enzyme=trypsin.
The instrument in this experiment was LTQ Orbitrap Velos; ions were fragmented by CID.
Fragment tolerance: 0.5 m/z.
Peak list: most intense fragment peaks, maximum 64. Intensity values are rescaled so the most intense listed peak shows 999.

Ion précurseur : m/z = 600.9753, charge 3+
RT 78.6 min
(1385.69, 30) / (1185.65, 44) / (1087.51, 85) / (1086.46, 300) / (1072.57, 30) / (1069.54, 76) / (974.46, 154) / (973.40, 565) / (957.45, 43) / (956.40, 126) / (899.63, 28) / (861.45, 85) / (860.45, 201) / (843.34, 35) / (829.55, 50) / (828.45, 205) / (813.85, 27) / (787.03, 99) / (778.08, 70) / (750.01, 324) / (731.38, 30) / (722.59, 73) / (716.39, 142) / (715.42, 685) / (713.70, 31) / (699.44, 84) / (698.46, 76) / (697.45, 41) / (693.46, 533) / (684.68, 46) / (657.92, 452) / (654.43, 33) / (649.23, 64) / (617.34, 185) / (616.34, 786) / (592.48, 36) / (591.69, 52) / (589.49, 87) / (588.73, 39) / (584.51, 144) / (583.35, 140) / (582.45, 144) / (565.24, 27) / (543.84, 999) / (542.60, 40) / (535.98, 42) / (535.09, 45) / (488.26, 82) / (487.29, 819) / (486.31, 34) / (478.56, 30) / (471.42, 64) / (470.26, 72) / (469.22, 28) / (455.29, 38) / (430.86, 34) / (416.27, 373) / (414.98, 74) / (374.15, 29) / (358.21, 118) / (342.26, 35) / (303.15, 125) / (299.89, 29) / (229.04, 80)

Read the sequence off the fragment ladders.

The neutral mass is 1799.904 Da for the 3+ precursor at m/z 600.9753.

y ladder from the C-terminus, baseline water + proton = 19.018:
y2 303.15: +284.13 = a gap that could be F + H, or H + M(+15.99), or K/Q + R
y3 416.27: +113.12 = L/I
y4 487.29: +71.02 = A
y5 616.34: +129.05 = E
y6 715.42: +99.08 = V
y7 828.45: +113.03 = L/I
From the end of the y ladder to the whole peptide (MH+): 972.46 = an open gap

Starting from a proton (1.007), the b series reads from the N-terminus:
b2 229.04: +228.03 = a gap that could be D + L/I, or E + V, or M + P, or N + N
b(n) 731.38: +502.34 = an open gap
b(n) 860.45: +129.07 = E
b(n) 973.40: +112.95 = L/I
b(n) 1086.46: +113.06 = L/I
b(n) 1185.65: +99.19 = V
b(n) 1385.69: +200.04 = a gap that could be A + E, or C + P, or L/I + S, or T + V
Delta (MH+ - H2O - last b): 397.21 = an open gap

Together the steps give <gap 228.03><gap 502.34>ELLVEAL<gap 284.13>, with each open stretch written as its mass. L stands for leucine or isoleucine, which have the same mass.

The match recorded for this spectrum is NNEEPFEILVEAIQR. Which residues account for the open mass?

228.03 = NN (calculated 228.086)
502.34 = EEPF (calculated 502.206)
284.13 = QR (calculated 284.160)
Its calculated mass is 1799.905 Da, and the precursor gives 1799.904.

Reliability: almost certain, 99%
Fragment ions: 303.15 [y2] | 416.27 [y3] | 487.29 [y4] | 616.34 [y5] | 715.42 [y6] | 828.45 [y7] | 414.98 [y7++] | 722.59 [y12++] | 787.03 [y13++] | 229.04 [b2] | 731.38 [b6] | 860.45 [b7] | 430.86 [b7++] | 973.40 [b8] | 1086.46 [b9] | 543.84 [b9++] | 1185.65 [b10] | 1385.69 [b12] | 693.46 [b12++] | 750.01 [b13++] | 813.85 [b14++] | 697.45 [y6-H2O] | 698.46 [y6-NH3] | 778.08 [y13-H2O++] | 843.34 [b7-NH3] | 956.40 [b8-NH3] | 584.51 [b10-H2O++] | 358.21 [b3 or y6++] | 657.92 [y11++ or b11++] | 488.26 [y4 iso1] | 617.34 [y5 iso1] | 716.39 [y6 iso1] | 829.55 [y7 iso1] | 861.45 [b7 iso1] | 957.45 [b8-NH3 iso1] | 974.46 [b8 iso1] | 1087.51 [b9 iso1]